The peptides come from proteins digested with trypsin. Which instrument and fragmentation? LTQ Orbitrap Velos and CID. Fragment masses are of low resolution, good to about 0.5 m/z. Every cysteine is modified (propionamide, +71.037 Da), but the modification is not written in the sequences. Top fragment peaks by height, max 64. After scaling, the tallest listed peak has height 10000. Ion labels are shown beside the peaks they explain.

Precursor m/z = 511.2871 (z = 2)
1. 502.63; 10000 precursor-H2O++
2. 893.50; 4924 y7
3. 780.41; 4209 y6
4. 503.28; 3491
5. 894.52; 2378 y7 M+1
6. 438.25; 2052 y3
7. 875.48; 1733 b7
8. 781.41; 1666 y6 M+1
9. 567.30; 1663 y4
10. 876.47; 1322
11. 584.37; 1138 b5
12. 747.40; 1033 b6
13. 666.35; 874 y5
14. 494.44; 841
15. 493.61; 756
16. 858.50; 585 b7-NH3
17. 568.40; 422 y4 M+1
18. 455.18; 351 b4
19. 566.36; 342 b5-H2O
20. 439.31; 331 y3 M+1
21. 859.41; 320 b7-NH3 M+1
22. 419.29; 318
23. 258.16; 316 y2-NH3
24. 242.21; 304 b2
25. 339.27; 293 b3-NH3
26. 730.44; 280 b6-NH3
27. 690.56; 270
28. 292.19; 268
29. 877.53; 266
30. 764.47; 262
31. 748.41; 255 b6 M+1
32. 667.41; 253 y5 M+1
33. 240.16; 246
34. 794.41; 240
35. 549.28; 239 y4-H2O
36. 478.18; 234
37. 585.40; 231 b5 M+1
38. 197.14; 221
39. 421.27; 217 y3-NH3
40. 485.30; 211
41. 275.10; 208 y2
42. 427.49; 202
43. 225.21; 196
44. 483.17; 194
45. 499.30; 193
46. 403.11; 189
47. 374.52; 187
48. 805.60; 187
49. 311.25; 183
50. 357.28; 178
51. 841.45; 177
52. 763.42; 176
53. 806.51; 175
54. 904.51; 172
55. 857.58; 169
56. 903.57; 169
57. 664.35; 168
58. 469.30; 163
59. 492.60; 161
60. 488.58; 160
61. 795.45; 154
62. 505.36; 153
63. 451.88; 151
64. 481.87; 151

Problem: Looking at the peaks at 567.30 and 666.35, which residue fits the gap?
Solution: The separation is 99.05, consistent with valine (V) at residue mass 99.07.

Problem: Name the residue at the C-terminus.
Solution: Lysine, i.e. K.

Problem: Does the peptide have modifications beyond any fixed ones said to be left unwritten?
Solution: The answer is no.

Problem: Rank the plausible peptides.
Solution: KLNVEYQK (99%)